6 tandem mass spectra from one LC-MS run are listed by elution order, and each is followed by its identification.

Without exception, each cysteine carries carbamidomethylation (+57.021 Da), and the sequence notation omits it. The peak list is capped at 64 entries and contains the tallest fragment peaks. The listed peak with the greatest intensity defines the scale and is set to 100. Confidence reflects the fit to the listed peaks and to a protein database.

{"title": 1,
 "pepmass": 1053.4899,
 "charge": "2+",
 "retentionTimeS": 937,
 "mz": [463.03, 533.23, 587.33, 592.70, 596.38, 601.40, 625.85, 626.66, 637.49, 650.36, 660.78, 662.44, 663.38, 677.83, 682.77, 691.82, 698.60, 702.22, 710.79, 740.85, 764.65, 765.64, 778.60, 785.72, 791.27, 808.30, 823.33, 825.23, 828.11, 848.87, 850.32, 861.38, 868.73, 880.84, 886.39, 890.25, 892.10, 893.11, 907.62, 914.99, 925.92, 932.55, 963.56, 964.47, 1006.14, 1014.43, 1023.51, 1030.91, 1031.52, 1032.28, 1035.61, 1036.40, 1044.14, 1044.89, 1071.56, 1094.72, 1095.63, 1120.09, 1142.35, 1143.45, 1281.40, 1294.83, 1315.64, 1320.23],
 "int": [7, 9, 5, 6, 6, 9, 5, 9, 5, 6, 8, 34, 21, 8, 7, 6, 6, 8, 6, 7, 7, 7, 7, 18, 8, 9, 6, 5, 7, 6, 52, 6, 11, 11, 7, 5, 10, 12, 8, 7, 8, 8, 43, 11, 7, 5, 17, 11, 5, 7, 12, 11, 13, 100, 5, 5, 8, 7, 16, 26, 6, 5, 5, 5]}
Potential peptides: {"YKDEVRGDMPHDEGTLSR via the M+1 peak": "very high"}
Share of listed intensity explained: 42%
Cleavages seen: 6 of 17
Protein: Calponin-like protein OV9M (clik-1, Q23050)
Position in protein: 269-286
Species: Caenorhabditis elegans
Explained peaks:
533.23 y5
662.44 y6
1142.35 y10
785.72 y14^2+
850.32 y15^2+
791.27 b6
963.56 b8
1044.14 prec-H2O^2+
1044.89 prec-NH3^2+
964.47 b8 isotope

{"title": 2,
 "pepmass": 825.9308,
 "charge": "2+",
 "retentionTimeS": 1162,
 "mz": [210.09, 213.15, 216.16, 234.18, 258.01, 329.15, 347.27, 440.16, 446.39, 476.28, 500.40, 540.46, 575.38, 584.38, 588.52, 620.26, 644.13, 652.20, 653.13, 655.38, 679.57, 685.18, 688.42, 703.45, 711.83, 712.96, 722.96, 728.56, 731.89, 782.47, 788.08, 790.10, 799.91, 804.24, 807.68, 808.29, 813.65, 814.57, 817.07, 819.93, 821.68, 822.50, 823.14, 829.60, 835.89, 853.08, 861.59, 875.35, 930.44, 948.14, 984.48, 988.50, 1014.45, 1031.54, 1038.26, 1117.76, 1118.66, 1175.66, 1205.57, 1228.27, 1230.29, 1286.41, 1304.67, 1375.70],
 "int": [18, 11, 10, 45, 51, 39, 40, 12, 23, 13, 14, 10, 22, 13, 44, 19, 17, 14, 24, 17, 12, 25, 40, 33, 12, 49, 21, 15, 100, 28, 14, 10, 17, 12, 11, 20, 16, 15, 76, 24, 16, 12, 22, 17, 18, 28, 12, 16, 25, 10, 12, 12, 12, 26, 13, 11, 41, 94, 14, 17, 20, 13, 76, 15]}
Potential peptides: {"STSAEGSTNLKEVLSK": "very high"}
Share of listed intensity explained: 54%
Cleavages seen: 11 of 15
Protein: Probable citrate synthase, mitochondrial (cts-1, P34575)
Position in protein: 26-41
Species: Caenorhabditis elegans
Explained peaks:
234.18 y2
347.27 y3
446.39 y4
575.38 y5
703.45 y6
1031.54 y9
1118.66 y10
1175.66 y11
588.52 y11^2+
1375.70 y13
688.42 y13^2+
731.89 y14^2+
782.47 y15^2+
476.28 b5
620.26 b7
1205.57 b12
216.16 y2-H2O
329.15 b4-H2O
930.44 b10-H2O
653.13 y12^2+ or b13^2+
1304.67 y12 or b13
817.07 prec-H2O^2+

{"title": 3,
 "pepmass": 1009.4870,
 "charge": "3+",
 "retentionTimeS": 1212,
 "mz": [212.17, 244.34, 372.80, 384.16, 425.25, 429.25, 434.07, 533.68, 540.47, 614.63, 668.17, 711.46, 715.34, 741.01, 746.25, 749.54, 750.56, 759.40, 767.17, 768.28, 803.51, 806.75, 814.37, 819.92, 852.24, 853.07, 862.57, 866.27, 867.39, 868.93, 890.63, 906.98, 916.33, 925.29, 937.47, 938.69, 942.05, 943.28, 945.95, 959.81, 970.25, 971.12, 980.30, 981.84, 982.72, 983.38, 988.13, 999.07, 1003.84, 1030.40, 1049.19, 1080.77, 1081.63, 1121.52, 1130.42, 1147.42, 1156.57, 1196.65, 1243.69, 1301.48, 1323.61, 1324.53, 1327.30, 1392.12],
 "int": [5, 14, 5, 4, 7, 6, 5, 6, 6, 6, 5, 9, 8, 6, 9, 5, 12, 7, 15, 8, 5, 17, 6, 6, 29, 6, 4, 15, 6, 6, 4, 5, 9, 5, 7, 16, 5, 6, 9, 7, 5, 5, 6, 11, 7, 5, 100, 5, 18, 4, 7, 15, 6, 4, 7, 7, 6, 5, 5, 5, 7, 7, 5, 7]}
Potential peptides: {"PPTEDQVVAEEQPNATM[Oxidation]ETKVTGQGQPK via the M+1 peak": "high"}
Share of listed intensity explained: 32%
Cleavages seen: 13 of 27
Protein: Isoform b of Protein unc-87 (unc-87, P37806-2)
Position in protein: 2-29
Species: Caenorhabditis elegans
Explained peaks:
244.34 y2
429.25 y4
715.34 y7
814.37 y8
746.25 y14^2+
852.24 y16^2+
916.33 y17^2+
1080.77 y20^2+
1243.69 y23^2+
425.25 b4
668.17 b6
767.17 b7
866.27 b8
937.47 b9
1323.61 b12
938.69 y26-H2O^3+
768.28 b7 isotope
867.39 b8 isotope

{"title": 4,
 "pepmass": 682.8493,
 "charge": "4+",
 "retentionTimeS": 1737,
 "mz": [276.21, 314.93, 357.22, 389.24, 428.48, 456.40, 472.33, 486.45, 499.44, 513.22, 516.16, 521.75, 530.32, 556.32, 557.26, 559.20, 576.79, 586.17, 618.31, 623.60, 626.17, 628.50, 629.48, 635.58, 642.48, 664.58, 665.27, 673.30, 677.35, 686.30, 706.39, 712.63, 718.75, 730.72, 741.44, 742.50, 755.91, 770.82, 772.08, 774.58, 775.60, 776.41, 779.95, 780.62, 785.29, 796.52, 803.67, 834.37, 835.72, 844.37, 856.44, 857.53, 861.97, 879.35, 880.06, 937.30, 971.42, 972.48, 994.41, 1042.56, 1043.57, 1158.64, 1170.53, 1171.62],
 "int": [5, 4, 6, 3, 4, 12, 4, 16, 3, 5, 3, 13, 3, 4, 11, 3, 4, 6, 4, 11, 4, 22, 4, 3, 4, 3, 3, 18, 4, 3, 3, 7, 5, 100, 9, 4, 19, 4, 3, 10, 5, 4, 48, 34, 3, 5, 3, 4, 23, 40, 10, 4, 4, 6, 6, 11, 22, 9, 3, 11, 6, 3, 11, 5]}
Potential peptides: {"SRLVGDLDDAQVDVERAN[Deamidated]GVASALEK": "high"}
Share of listed intensity explained: 66%
Cleavages seen: 16 of 25
Protein: Myosin-4 (unc-54, P02566)
Position in protein: 1428-1453
Species: Caenorhabditis elegans
Explained peaks:
276.21 y2
389.24 y3
618.31 y6
774.58 y8
623.60 y12^2+
673.30 y13^2+
730.72 y14^2+
779.95 y15^2+
844.37 y16^2+
937.30 y18^2+
994.41 y19^2+
357.22 b3
456.40 b4
513.22 b5
628.50 b6
741.44 b7
856.44 b8
971.42 b9
486.45 b9^2+
1042.56 b10
521.75 b10^2+
530.32 y5-NH3
1170.53 b11 or b23^2+
629.48 b6 isotope
775.60 y8 isotope
857.53 b8 isotope
972.48 b9 isotope
1043.57 b10 isotope

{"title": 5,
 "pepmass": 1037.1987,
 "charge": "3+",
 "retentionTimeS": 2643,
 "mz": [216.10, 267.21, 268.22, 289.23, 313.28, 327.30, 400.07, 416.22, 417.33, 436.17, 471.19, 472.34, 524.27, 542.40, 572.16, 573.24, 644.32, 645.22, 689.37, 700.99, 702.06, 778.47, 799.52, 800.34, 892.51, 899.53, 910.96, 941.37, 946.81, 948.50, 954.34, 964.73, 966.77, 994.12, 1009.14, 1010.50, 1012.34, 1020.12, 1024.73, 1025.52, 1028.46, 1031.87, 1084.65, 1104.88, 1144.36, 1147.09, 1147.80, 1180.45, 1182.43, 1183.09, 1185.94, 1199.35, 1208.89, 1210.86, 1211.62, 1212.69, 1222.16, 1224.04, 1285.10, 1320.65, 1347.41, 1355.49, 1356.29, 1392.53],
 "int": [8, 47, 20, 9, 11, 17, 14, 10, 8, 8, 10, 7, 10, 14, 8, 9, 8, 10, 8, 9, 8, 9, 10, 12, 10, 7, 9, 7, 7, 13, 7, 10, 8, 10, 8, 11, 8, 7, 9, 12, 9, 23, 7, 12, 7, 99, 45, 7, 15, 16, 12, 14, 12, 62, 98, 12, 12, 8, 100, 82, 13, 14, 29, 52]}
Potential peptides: {"SPSQAAFGAPFGSMSVADLGSLTRLEDKIR via the M+1 peak": "high"}
Share of listed intensity explained: 28%
Cleavages seen: 12 of 29
Protein: Paramyosin (unc-15, P10567)
Position in protein: 14-43
Species: Caenorhabditis elegans
Explained peaks:
416.22 y3
572.16 y9^2+
700.99 y12^2+
1024.73 y19^2+
1147.09 y21^2+
1182.43 y22^2+
1210.86 y23^2+
1355.49 y26^2+
946.81 y27^3+
400.07 b4
471.19 b5
542.40 b6
689.37 b7
1347.41 b27^2+
941.37 b28^3+
524.27 b6-H2O
799.52 b9-H2O
800.34 b9-NH3

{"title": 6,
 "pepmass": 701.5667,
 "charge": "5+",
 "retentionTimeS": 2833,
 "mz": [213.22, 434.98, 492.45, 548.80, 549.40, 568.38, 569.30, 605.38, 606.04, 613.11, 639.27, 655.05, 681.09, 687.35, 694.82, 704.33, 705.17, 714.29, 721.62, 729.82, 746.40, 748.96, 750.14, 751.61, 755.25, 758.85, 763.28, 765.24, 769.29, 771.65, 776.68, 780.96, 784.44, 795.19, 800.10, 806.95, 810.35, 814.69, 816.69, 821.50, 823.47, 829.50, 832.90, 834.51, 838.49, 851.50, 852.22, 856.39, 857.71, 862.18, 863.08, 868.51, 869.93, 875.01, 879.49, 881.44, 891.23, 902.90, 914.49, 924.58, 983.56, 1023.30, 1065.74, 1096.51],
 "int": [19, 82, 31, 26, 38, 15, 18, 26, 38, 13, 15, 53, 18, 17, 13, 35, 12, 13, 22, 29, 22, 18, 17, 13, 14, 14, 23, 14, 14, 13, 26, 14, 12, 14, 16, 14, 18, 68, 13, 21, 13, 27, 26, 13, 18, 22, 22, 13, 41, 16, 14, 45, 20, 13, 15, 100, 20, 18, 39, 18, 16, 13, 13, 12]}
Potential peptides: {"VLNSYWVAEDSTYKFYEVVLIDPFHKAIR via the M+1 peak": "very high"}
Share of listed intensity explained: 41%
Cleavages seen: 12 of 28
Protein: Large ribosomal subunit protein eL15 (rpl-15, P91374)
Position in protein: 115-143
Species: Caenorhabditis elegans
Explained peaks:
771.65 y6
868.51 y7
434.98 y7^2+
983.56 y8
492.45 y8^2+
1096.51 y9
605.38 y10^2+
655.05 y11^2+
704.33 y12^2+
814.69 y20^3+
857.71 y21^3+
881.44 y22^3+
914.49 y23^3+
213.22 b2
763.28 b6

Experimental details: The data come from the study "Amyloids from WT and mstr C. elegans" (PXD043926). Sample from Caenorhabditis elegans. The study profiles the amyloid proteome of Caenorhabditis elegans, comparing wild-type (N2) worms with an mstr strain. Amyloids were enriched from young adult worms and analysed by bottom-up proteomics. Sample conditions: strain: N2; genotype: wild type; material: whole worms; time: young adult; extract: amyloid enrichment (water-recovered, NaCl-precipitated insoluble fraction). The peptides result from digestion with trypsin. Fragmentation was carried out by HCD, with Orbitrap Fusion Lumos as the instrument. Fragments were measured at unit resolution, so match them within 0.5 m/z.